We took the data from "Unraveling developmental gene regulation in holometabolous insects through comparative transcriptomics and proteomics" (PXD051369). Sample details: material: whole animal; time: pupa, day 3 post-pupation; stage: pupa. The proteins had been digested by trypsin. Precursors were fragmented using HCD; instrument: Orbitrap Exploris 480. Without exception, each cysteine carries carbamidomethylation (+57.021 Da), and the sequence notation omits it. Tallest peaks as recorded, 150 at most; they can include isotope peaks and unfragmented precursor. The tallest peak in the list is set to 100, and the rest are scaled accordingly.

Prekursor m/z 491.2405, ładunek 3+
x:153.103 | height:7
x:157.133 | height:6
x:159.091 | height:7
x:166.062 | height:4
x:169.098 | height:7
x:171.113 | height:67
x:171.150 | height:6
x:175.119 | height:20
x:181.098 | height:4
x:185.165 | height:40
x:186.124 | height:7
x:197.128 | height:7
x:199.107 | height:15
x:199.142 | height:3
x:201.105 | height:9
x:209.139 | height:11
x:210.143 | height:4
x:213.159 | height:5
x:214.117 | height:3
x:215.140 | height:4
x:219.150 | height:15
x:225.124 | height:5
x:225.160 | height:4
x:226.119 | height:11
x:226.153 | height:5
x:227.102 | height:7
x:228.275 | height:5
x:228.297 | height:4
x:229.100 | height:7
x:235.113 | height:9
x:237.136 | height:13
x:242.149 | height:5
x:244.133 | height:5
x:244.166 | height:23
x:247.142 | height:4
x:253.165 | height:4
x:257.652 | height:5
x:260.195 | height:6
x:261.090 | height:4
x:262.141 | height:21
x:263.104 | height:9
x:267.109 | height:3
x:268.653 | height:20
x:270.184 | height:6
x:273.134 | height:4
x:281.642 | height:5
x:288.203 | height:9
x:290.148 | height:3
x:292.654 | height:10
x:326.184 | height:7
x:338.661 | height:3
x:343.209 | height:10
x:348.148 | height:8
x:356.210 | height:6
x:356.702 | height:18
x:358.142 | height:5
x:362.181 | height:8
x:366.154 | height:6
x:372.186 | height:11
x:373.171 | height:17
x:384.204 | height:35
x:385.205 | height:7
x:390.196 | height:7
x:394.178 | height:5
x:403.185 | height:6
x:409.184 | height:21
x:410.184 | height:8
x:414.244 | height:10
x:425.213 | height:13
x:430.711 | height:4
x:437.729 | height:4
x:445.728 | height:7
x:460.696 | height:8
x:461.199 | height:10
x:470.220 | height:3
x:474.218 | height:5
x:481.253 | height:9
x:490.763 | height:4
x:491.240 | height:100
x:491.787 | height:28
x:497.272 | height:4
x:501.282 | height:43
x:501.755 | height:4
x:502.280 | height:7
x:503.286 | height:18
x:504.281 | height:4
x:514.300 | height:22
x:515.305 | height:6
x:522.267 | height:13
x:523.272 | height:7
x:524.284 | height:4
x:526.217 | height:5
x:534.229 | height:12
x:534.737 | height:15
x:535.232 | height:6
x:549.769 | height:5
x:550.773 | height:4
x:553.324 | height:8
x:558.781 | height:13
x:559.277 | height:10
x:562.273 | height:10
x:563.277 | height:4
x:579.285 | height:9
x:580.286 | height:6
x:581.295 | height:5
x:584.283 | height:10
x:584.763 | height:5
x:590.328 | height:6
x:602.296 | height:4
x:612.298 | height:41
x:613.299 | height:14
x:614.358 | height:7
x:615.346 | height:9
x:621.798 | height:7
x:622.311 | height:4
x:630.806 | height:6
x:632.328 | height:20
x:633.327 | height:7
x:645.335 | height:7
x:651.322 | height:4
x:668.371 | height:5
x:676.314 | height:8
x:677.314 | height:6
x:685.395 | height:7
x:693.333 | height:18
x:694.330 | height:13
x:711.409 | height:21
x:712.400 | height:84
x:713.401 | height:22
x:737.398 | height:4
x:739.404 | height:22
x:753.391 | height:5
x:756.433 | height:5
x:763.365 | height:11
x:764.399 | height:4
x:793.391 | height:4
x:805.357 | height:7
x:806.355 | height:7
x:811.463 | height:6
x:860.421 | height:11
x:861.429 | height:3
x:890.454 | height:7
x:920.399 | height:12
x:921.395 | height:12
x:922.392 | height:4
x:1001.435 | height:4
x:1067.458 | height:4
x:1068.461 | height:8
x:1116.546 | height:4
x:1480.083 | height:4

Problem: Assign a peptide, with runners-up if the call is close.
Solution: FVHPMPMELQDK (0.99)

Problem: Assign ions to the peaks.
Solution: 262.141: y2 | 390.196: y3 | 503.286: y4 | 632.328: y5 | 763.365: y6 | 860.421: y7 | 430.711: y7(2+) | 247.142: b2 | 384.204: b3 | 481.253: b4 | 612.298: b5 | 244.133: y2-H2O | 372.186: y3-H2O | 373.171: y3-NH3 | 219.150: a2 | 356.210: a3 | 491.240: p(3+) | 385.205: b3 isotope | 613.299: b5 isotope | 633.327: y5 isotope | 861.429: y7 isotope
Likely interfering peptide: HVGDLGNVVFDENHYSR, charge 4, m/z 490.24; its peaks: 175.119: y1 | 237.136: b2 | 409.184: b4 | 425.213: y3 | 522.267: b5 | 562.273: y4 | 676.314: y5 | 693.333: b7 | 805.357: y6 | 1067.458: y8